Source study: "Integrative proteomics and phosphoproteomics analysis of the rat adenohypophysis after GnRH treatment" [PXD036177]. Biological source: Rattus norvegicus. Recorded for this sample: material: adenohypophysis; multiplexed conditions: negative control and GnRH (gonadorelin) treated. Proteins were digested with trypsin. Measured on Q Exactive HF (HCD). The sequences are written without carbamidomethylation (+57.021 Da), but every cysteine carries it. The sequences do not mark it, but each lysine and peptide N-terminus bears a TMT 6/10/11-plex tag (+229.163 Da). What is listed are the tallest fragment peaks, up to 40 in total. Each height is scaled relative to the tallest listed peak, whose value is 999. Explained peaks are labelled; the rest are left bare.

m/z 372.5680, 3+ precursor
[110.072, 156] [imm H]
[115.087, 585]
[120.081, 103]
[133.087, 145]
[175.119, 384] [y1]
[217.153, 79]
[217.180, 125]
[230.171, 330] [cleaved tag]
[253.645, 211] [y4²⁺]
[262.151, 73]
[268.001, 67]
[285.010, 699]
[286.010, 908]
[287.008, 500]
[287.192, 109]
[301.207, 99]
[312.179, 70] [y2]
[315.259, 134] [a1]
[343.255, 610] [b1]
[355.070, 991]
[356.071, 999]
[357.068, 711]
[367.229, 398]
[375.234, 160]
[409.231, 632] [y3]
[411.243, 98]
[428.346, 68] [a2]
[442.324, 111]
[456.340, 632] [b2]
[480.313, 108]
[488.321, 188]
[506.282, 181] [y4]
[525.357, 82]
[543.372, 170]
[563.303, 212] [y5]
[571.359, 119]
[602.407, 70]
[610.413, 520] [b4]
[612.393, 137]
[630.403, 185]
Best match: LLPGPPHR
How sure: confident, 99%
Other possibilities: n/a
Mass error: +0.7 ppm
Matched intensity: 34%
Bond coverage: 7 of 7
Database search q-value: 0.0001
Observed mass: 1114.682 Da
Residues whose order the peaks leave open: none